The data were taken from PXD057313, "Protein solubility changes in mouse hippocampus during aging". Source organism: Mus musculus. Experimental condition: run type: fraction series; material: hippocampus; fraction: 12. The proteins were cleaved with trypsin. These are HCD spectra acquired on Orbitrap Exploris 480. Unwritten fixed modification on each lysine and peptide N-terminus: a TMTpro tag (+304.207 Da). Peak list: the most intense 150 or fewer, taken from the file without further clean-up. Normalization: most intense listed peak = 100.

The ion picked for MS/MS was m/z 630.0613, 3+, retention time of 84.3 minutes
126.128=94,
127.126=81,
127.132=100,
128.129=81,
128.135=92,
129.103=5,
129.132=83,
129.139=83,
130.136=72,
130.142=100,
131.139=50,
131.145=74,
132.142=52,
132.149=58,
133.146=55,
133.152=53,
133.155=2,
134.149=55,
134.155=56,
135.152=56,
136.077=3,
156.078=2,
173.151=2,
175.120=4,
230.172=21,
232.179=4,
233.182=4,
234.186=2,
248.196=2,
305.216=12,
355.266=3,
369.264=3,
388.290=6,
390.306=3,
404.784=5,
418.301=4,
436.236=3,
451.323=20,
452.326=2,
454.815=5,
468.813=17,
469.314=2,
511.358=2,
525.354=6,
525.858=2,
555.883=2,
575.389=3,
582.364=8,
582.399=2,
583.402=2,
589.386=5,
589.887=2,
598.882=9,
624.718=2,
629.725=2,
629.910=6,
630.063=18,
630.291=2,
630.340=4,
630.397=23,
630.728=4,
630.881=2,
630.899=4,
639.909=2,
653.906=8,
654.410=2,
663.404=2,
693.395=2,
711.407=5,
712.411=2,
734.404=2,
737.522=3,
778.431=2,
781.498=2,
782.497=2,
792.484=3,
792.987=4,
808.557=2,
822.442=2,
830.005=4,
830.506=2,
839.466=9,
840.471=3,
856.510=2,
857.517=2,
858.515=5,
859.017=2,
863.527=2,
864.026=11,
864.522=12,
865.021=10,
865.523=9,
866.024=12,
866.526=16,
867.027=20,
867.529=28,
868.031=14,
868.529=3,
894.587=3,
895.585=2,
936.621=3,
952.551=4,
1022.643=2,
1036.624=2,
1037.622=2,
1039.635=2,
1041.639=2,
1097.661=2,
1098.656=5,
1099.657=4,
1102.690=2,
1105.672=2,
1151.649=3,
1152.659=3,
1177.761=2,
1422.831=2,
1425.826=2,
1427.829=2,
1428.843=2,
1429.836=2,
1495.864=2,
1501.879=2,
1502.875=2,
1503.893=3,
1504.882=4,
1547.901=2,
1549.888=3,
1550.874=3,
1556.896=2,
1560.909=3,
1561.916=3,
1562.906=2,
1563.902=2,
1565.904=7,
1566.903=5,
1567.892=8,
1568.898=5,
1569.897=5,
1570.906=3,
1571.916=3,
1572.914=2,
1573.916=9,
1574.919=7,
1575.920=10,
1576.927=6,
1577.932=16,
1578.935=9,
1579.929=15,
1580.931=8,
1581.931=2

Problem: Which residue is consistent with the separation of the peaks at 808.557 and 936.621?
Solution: Spacing 128.064 -> glutamine (Q), residue mass 128.059.

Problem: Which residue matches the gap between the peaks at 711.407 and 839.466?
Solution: That is a gap of 128.059, so it matches glutamine (Q) (residue mass 128.059).

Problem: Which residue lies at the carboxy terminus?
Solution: K = lysine.

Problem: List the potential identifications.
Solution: KAQIQEMK - 99%

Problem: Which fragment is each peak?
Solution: reporter (126.128), reporter (127.126), reporter (127.132), reporter (128.129), reporter (128.135), reporter (129.132), reporter (129.139), reporter (130.136), reporter (130.142), reporter (131.139), reporter (131.145), reporter (132.142), reporter (132.149), reporter (133.146), reporter (133.152), reporter (133.155), reporter (134.149), reporter (134.155), reporter (135.152), cleaved tag (305.216), b1(2+) (369.264), b2(2+) (404.784), y1 (451.323), y1 isotope (452.326), b3(2+) (468.813), b3(2+) isotope (469.314), b4(2+) (525.354), b4(2+) isotope (525.858), y2 (582.364), b5(2+) (589.386), b5(2+) isotope (589.887), precursor(3+) (630.063), precursor(3+) isotope (630.397), precursor(3+) 2nd isotope (630.728), b6(2+) (653.906), b6(2+) isotope (654.410), y3-18 (693.395), y3 (711.407), y3 isotope (712.411), b1 (737.522), b2 (808.557), y4-17 (822.442), y4 (839.466), y4 isotope (840.471), b3 (936.621), y5 (952.551), y7 (1151.649), y7 isotope (1152.659), b5 (1177.761)

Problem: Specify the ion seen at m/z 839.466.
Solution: Peak at m/z 839.466, assigned y4: the last 4 residues (QEMK), charge 1+.

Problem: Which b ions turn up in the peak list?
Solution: b1, b2, b3, b4, b5 and b6.